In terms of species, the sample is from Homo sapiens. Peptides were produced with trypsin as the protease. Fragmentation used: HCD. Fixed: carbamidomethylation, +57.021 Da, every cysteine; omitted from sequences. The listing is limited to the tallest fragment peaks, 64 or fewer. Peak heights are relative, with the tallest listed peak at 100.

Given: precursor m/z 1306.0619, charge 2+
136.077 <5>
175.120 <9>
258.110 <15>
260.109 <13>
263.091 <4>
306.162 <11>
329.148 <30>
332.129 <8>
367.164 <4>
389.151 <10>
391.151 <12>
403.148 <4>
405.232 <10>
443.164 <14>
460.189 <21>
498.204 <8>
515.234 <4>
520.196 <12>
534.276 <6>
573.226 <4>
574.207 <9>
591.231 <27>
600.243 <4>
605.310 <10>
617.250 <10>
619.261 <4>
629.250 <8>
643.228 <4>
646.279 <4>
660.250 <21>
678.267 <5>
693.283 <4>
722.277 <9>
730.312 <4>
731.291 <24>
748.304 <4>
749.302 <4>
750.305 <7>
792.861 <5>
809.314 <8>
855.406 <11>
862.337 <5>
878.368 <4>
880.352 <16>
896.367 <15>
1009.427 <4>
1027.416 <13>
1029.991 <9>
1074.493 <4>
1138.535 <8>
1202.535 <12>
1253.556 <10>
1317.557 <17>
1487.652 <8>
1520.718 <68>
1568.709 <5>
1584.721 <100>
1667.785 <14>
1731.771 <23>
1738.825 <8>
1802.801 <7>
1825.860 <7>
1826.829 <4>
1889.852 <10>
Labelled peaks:
| m/z | ion |
|---|---|
| 175.120 | y1+ +R |
| 306.162 | y2+ +M |
| 405.232 | y3+ +V |
| 534.276 | y4+ +E |
| 605.310 | y5+ +A |
| 855.406 | y7+ +SY |
| 1202.535 | y10+ +EAM(ox) |
| 1317.557 | y11+ +D |
| 1487.652 | y13+ +GI |
| 1584.721 | y14+ +P |
| 792.861 | y14++ |
| 1731.771 | y15+ +F |
| 1889.852 | y17+ +SA |
| 263.091 | b2+ +MM |
| 391.151 | b3+ +Q |
| 520.196 | b4+ +E |
| 591.231 | b5+ +A |
| 722.277 | b6+ +M |
| 809.314 | b7+ +S |
| 880.352 | b8+ +A |
| 1027.416 | b9+ +F |
| 1138.535 | y10-CH4SO+ |
| 1253.556 | y11-CH4SO+ |
| 1520.718 | y14-CH4SO+ |
| 1667.785 | y15-CH4SO+ |
| 1738.825 | y16-CH4SO+ |
| 1825.860 | y17-CH4SO+ |
| 573.226 | b5-H2O+ |
| 574.207 | b5-NH3+ |
| 862.337 | b8-H2O+ |
| 258.110 | int QE |
| 260.109 | int MQ |
| 329.148 | int QEA |
| 332.129 | int EAM |
| 389.151 | int MQE |
| 460.189 | int MQEA |
| 136.077 | imm Y |
What it could be:
#1 MMQEAMSAFPGIDEAM(ox)SYAEVMR	0.99
PTMs: oxidation on M16
Mass error: +6.1 ppm
Matched intensity: 75%
Backbone bonds with an ion: 17 of 22
From protein: ATPase GET3 (GET3, O43681)
Position in protein: 131-153
Precursor neutral mass: 2610.109 Da